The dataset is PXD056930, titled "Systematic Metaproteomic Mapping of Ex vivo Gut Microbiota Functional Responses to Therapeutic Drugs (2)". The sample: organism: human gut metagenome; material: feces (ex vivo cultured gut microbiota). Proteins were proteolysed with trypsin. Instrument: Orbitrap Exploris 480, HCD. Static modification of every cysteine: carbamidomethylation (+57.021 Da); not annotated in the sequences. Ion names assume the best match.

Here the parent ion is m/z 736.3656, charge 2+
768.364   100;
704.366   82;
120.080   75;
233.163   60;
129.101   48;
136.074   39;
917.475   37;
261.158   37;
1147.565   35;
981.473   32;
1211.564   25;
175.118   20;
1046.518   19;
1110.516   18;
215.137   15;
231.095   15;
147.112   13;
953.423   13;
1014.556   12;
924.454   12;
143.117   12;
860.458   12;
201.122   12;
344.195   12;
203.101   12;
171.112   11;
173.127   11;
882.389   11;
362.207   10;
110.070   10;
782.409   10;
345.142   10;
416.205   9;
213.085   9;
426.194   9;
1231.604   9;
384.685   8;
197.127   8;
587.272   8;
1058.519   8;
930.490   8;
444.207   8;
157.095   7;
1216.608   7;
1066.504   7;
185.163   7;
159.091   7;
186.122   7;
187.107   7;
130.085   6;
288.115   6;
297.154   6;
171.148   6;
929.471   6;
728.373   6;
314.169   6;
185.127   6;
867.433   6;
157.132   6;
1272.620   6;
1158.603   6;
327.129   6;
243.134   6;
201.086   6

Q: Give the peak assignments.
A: 768.364 y6; 704.366 y6-CH4SO; 120.080 imm(F); 233.163 a2; 129.101 int. GV-CO; 917.475 y9-CH4SO; 261.158 b2; 1147.565 y11-CH4SO; 981.473 y9; 1211.564 y11; 175.118 y1; 1046.518 y10-CH4SO; 1110.516 y10; 215.137 int. LT; 231.095 int. TE; 924.454 y8; 860.458 y8-CH4SO; 344.195 b3-H2O; 203.101 int. TE-CO; 362.207 b3; 213.085 int. TE-H2O; 384.685 y6 2+; 197.127 int. VP; 587.272 b6-H2O; 157.095 int. GV; 288.115 int. TEG; 867.433 y7

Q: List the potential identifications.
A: FLTEGGVPFTM[+15.9949]TR
Posterior probability: 99%